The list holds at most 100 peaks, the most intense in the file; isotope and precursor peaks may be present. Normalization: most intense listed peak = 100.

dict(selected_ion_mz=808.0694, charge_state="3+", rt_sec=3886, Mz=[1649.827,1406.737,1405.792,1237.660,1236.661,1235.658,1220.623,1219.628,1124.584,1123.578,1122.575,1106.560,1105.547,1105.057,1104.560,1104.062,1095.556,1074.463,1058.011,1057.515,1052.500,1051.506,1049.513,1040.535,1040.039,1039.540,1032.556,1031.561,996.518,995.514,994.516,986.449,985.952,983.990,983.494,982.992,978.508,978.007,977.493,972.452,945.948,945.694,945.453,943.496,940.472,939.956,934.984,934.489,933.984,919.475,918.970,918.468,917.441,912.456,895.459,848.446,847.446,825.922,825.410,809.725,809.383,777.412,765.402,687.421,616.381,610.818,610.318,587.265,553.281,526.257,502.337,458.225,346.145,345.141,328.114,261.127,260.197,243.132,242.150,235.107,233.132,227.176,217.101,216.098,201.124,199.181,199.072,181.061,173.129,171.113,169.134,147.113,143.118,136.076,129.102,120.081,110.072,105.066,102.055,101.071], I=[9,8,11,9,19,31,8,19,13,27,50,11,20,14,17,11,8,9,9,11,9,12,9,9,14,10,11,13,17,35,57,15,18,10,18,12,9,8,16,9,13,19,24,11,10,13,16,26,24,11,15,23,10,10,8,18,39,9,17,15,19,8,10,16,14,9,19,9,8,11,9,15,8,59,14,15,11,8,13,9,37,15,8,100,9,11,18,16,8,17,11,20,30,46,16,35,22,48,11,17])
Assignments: 260.197 y2 +KL, 1122.575 y9, 1235.658 y10 +L, 1405.792 y12 +GL, 1649.827 y14 +DE, 918.468 y16(2+) +SV, 982.992 y17(2+) +E, 1039.540 y18(2+) +L, 1104.062 y19(2+) +E, 216.098 b2 +SQ, 345.141 b3 +E, 458.225 b4 +L, 587.265 b5 +E, 1074.463 b10, 1105.547 y9-NH3, 553.281 y9-NH3(2+), 1095.556 y19-NH3(2+), 199.072 b2-NH3, 328.114 b3-NH3, 101.071 immonium Q, 102.055 immonium E, 120.081 immonium F, 217.101 b2 isotope, 346.145 b3 isotope, 918.970 y16(2+) isotope, 919.475 y16(2+) 2nd isotope, 983.494 y17(2+) isotope, 983.990 y17(2+) 2nd isotope, 1040.039 y18(2+) isotope, 1040.535 y18(2+) 2nd isotope, 1104.560 y19(2+) isotope, 1105.057 y19(2+) 2nd isotope, 1106.560 y9-NH3 isotope, 1123.578 y9 isotope, 1124.584 y9 2nd isotope, 1236.661 y10 isotope, 1237.660 y10 2nd isotope
Match: SQELESVDEGLLQ(deam)FC(cam)ANKLKL
Estimated probability: 0.50
Other possibilities: SQELESVDEGLLQFC(cam)AN(deam)KLKL (0.40)
Same sequence; the site is what is uncertain.
Protein: Rab3 GTPase-activating protein non-catalytic subunit (RAB3GAP2, Q9H2M9); Organism: Homo sapiens; Neutral mass: 2421.186 Da

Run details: The sample is from Homo sapiens. Conditions of this sample: strain: Jurkat; extract: K-GG peptide immunoprecipitation; method: SILAC triple labelling (light/medium/heavy), basic reversed-phase fractionation; fraction: basic reversed-phase fraction 2. Which fragmentation method? HCD.